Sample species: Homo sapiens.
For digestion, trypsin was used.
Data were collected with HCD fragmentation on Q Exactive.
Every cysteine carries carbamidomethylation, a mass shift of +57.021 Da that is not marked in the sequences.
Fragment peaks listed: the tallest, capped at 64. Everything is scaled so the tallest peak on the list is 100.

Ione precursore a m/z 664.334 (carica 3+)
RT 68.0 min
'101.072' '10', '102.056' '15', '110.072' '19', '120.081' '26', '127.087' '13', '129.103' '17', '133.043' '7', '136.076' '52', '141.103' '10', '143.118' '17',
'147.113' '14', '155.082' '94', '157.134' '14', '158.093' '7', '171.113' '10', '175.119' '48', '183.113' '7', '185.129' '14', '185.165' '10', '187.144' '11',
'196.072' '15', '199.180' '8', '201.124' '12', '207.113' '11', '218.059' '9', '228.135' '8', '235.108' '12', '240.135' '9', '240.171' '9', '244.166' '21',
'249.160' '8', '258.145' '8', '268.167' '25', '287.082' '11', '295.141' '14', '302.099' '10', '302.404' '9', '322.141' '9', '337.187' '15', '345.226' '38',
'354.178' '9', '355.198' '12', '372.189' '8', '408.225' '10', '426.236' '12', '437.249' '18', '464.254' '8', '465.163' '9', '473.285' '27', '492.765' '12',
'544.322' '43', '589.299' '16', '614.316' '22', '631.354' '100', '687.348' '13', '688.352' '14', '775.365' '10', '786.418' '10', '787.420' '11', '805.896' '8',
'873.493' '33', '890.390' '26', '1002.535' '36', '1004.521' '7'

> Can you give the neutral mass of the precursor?
In daltons, 1989.980, from (m/z − 1.00728) × 3.

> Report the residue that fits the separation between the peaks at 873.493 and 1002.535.
The separation is 129.042, consistent with glutamate (E) at residue mass 129.043.

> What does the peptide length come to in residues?
Number of residues: 18.

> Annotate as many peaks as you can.
175.119 is y1 +R; 345.226 is y3 +GI; 473.285 is y4 +Q; 544.322 is y5 +A; 631.354 is y6 +S; 873.493 is y7 +K[GG]; 437.249 is y7++; 1002.535 is y8 +E; 155.082 is b2 +PG; 268.167 is b3 +L; 355.198 is b4 +S; 426.236 is b5 +A; 589.299 is b6 +Y; 775.365 is b8 +AD; 890.390 is b9 +D; 158.093 is y1-NH3; 492.765 is y8-H2O++; 337.187 is b4-H2O; 408.225 is b5-H2O; 127.087 is a2; 240.171 is a3; 143.118 is int. GL-CO; 171.113 is int. GL; 183.113 is int. LS-H2O; 201.124 is int. LS; 207.113 is int. AY-CO; 235.108 is int. AY; 240.135 is int. GLS-H2O; 258.145 is int. GLS; 302.099 is int. ADD; 322.141 is int. SAY; 354.178 is int. EK[GG]-H2O; 372.189 is int. EK[GG]; 465.163 is int. YADD; 101.072 is Q immonium; 102.056 is E immonium; 136.076 is Y immonium

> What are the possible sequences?
#1 PGLSAYADDVEK[GG]SAQGIR, 99%

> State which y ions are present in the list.
y1, y3, y4, y5, y6, y7 and y8.

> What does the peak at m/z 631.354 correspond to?
The peak at m/z 631.354 is y6: the last 6 residues (SAQGIR), charge 1+.